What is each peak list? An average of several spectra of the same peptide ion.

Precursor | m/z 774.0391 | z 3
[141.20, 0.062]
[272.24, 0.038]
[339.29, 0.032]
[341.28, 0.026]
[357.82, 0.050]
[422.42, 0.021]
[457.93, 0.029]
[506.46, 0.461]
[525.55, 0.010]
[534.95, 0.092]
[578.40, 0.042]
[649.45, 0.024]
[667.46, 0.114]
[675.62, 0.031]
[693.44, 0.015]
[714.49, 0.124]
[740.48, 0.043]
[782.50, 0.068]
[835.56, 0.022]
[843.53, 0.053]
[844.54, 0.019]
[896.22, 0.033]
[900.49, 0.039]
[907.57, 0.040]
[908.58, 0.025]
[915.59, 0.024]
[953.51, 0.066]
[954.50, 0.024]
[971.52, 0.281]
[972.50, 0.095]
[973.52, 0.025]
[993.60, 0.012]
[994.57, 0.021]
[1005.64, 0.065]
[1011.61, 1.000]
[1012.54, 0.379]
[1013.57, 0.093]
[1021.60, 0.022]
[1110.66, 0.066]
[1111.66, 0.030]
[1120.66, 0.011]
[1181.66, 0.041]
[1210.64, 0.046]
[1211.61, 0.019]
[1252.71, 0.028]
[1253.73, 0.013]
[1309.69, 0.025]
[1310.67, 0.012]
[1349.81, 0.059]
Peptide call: (+42.01)-M(+15.99)DPKPDASAPAAVPAEHAAYPR (probable, 95%)
Mods: acetylation on the N-terminus and oxidation on M1; Theoretical neutral mass: 2319.0954 Da; Explained intensity: 80%
Peak identities: y2 = 272.24 | y6 2+ = 357.82 | y7 2+ = 422.42 | y8 2+ = 457.93 | y4 = 506.46 | b10 2+ = 534.95 | y13 2+ = 675.62 | y6 = 714.49 | y7 = 843.53 | y7 13C = 844.54 | y18 2+ = 896.22 | b8 = 900.49 | b9-H2O = 953.51 | b9 = 971.52 | b9 13C = 972.50 | y9-NH3 = 994.57 | y9 = 1011.61 | y9 13C = 1012.54 | y10 = 1110.66 | y10 13C = 1111.66 | y11 = 1181.66 | b12 = 1210.64 | b12 13C = 1211.61 | y12 = 1252.71 | y12 13C = 1253.73 | b13 = 1309.69 | b13 13C = 1310.67 | y13 = 1349.81

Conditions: Sample from Zea mays. Fragmentation by HCD. Fragment m/z values are accurate only to about 0.5.